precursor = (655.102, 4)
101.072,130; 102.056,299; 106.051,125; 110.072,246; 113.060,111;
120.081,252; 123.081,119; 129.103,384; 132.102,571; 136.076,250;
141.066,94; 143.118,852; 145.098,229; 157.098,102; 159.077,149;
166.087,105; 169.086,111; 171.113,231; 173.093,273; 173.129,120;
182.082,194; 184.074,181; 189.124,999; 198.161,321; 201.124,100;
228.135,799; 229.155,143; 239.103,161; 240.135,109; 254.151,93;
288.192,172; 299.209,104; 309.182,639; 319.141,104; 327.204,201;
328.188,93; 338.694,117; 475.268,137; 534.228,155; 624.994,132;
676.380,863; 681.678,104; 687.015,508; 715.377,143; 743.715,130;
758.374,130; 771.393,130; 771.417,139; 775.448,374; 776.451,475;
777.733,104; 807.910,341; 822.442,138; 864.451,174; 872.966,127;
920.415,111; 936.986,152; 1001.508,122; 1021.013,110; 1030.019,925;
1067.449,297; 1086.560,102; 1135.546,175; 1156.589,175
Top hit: SVRKFTEKHEWITTEEGIGTVGI 0.90
Mods: none; Explained intensity: 38%; From protein: Glycine cleavage system H protein, mitochondrial (Gcsh, Q91WK5); Location: 46-68; Taxon: Mus musculus; Neutral mass: 2616.379 Da; Residues whose order the peaks leave open: S1-I12, T13-E15
Fragment assignments: 132.102 (y1); 189.124 (y2); 288.192 (y3); 771.417 (b12++); 936.986 (b15++); 624.994 (b15+++); 1001.508 (b16++); 1030.019 (b17++); 687.015 (b17+++); 1086.560 (b18++); 743.715 (b19+++); 171.113 (y2-H2O); 1021.013 (b17-H2O++); 1156.589 (b20-H2O++); 228.135 (internal-GIG); 102.056 (imm(E)); 110.072 (imm(H)); 120.081 (imm(F))

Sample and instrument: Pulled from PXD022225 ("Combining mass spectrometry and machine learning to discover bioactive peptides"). The sample was sourced from Mus musculus. Digestion protocol: none (no protease). Note that fragmentation was by HCD.